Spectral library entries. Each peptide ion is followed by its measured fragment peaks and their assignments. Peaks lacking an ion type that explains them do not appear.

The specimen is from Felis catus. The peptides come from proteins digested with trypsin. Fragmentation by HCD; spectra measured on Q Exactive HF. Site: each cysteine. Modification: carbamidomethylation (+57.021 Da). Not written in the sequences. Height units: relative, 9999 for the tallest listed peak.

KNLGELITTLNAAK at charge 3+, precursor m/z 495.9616
mz: 74.061, height: 490, ion: y1++
mz: 84.045, height: 3881, ion: Imm-E-H2O
mz: 84.081, height: 2401, ion: Imm-K-NH3
mz: 86.097, height: 9999, ion: Imm-L/I
mz: 87.056, height: 210, ion: Imm-N
mz: 102.055, height: 1620, ion: Imm-E
mz: 129.102, height: 1922, ion: y1-H2O
mz: 130.087, height: 465, ion: y1-NH3
mz: 147.113, height: 548, ion: y1
mz: 200.140, height: 193, ion: y2-H2O
mz: 201.124, height: 438, ion: y2-NH3
mz: 218.150, height: 271, ion: y2
mz: 289.189, height: 225, ion: y3
mz: 299.173, height: 186, ion: LNA internal
mz: 300.158, height: 201, ion: LGE internal
mz: 403.232, height: 356, ion: y4
mz: 516.314, height: 326, ion: y5
mz: 542.296, height: 498, ion: b5
mz: 638.356, height: 202, ion: b6-NH3
mz: 655.378, height: 487, ion: b6
mz: 718.410, height: 556, ion: y7
Certainty: confident, 99%

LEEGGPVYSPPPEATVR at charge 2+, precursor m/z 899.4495
mz: 136.076, height: 632, ion: Imm-Y
mz: 158.093, height: 419, ion: y1-NH3
mz: 169.133, height: 2871, ion: PV-CO internal
mz: 173.093, height: 373, ion: AT internal
mz: 175.119, height: 2448, ion: y1
mz: 197.129, height: 1692, ion: PV internal
mz: 201.124, height: 389, ion: TV internal
mz: 212.102, height: 351, ion: GGP internal
mz: 215.139, height: 1234, ion: a2
mz: 243.134, height: 1053, ion: b2
mz: 254.151, height: 395, ion: GPV internal
mz: 311.172, height: 662, ion: GGPV internal
mz: 446.275, height: 1092, ion: y4
mz: 486.214, height: 302, ion: b5
mz: 672.373, height: 371, ion: y6
mz: 769.413, height: 1847, ion: y7
mz: 849.435, height: 437, ion: y8-NH3
mz: 866.476, height: 9999, ion: y8
mz: 953.508, height: 4702, ion: y9
mz: 1116.571, height: 4558, ion: y10
mz: 1215.624, height: 393, ion: y11
mz: 1312.686, height: 572, ion: y12
mz: 1369.692, height: 532, ion: y13
Certainty: confident, 99%

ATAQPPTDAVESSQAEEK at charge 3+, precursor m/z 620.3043
mz: 129.102, height: 5045, ion: y1-H2O
mz: 130.087, height: 2077, ion: y1-NH3
mz: 145.097, height: 2627, ion: a2
mz: 147.113, height: 4290, ion: y1
mz: 155.081, height: 4022, ion: b2-H2O
mz: 173.092, height: 5368, ion: b2
mz: 226.119, height: 4215, ion: b3-H2O
mz: 258.145, height: 3775, ion: y2-H2O
mz: 276.156, height: 3234, ion: y2
mz: 296.161, height: 1465, ion: PPT internal
mz: 314.135, height: 1950, ion: PTD internal
mz: 329.146, height: 2003, ion: QAE internal
mz: 372.190, height: 2438, ion: b4
mz: 385.173, height: 1574, ion: PTDA internal
mz: 387.189, height: 3202, ion: y3-H2O
mz: 405.199, height: 1698, ion: y3
mz: 411.188, height: 9999, ion: PPTD internal
mz: 476.236, height: 3725, ion: y4
mz: 482.224, height: 4777, ion: PPTDA internal
mz: 581.294, height: 2301, ion: PPTDAV internal
mz: 587.266, height: 1384, ion: y5-NH3
mz: 604.289, height: 2332, ion: y5
mz: 691.328, height: 3211, ion: y6
mz: 744.350, height: 2782, ion: y14++
mz: 778.358, height: 7345, ion: y7
mz: 835.396, height: 1332, ion: b9-H2O
mz: 853.407, height: 4434, ion: b9
mz: 889.390, height: 1984, ion: y8-H2O
mz: 907.402, height: 6877, ion: y8
Certainty: fairly confident, 90%

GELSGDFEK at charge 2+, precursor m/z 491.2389
mz: 84.045, height: 746, ion: Imm-E-H2O
mz: 84.081, height: 1146, ion: Imm-K-NH3
mz: 86.097, height: 9999, ion: Imm-L/I
mz: 88.040, height: 1260, ion: Imm-D
mz: 102.055, height: 1167, ion: Imm-E
mz: 120.081, height: 2810, ion: Imm-F
mz: 129.102, height: 1742, ion: y1-H2O
mz: 130.086, height: 1302, ion: y1-NH3
mz: 147.113, height: 2394, ion: y1
mz: 159.076, height: 2403, ion: a2
mz: 187.072, height: 2198, ion: b2
mz: 258.145, height: 547, ion: y2-H2O
mz: 260.087, height: 543, ion: SGD internal
mz: 276.155, height: 570, ion: y2
mz: 423.227, height: 644, ion: y3
mz: 595.274, height: 637, ion: y5
mz: 682.305, height: 1440, ion: y6
mz: 795.384, height: 498, ion: y7
Certainty: fairly confident, 90%